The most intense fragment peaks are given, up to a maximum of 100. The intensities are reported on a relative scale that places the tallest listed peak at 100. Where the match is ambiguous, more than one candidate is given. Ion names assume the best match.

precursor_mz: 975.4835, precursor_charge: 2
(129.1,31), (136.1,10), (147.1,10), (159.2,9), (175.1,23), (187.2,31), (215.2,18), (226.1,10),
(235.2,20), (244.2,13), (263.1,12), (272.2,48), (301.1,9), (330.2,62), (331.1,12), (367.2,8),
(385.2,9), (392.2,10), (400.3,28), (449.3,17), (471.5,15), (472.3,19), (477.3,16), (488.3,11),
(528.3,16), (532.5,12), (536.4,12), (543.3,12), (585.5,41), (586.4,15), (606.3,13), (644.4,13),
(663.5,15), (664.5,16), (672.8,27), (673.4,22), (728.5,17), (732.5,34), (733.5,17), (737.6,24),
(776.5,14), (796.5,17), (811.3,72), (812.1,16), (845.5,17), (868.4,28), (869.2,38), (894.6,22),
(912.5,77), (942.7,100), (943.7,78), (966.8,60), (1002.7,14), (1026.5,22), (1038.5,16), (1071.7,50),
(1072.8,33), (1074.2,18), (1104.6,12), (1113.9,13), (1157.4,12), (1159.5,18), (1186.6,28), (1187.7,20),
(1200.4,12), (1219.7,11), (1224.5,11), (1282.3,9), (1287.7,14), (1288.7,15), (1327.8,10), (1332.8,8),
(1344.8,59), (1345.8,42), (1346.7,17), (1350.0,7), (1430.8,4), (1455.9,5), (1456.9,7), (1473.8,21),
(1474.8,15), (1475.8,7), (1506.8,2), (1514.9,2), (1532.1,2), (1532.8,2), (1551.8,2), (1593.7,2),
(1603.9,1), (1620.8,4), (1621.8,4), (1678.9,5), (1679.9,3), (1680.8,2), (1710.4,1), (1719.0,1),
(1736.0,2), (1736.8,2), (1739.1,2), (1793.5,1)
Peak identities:
* 175.1 = y1
* 272.2 = y2
* 400.3 = y3
* 585.5 = y5
* 732.5 = y6
* 845.5 = y7
* 942.7 = y8
* 1071.7 = y9
* 536.4 = y9^2
* 1186.6 = y10
* 1287.7 = y11
* 644.4 = y11^2
* 1344.8 = y12
* 1473.8 = y13
* 737.6 = y13^2
* 1620.8 = y14
* 811.3 = y14^2
* 868.4 = y15^2
* 215.2 = b2
* 330.2 = b3
* 477.3 = b4
* 606.3 = b5
* 663.5 = b6
* 1678.9 = b15
* 1455.9 = y13-H2O
* 1456.9 = y13-NH3
* 1719.0 = y15-NH3
* 1532.8 = b14-H2O
* 187.2 = a2
* 449.3 = a4
* 966.8 = precursor-H2O^2
* 586.4 = y5 13C
* 733.5 = y6 13C
* 1072.8 = y9 13C
* 1187.7 = y10 13C
* 1345.8 = y12 13C
* 1474.8 = y13 13C
* 1621.8 = y14 13C
* 1679.9 = b15 13C
Interpretation: DVDFEGTDEPIFGKKPR
How sure: 99%
PTMs: none
Formula: C87H132N22O29
Theoretical neutral mass: 1948.9531 Da
Mass error: -0.3 ppm
Cleavages seen: 14 of 16
Measured neutral mass: 1948.952 Da
Order not fixed by the main ion series: D1-V2, G13-K14

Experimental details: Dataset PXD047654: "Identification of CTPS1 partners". The sample is from Homo sapiens. Digestion: trypsin. Note that the data were acquired on Orbitrap Fusion with HCD fragmentation. Fragment masses are of low resolution, good to about 0.5 m/z.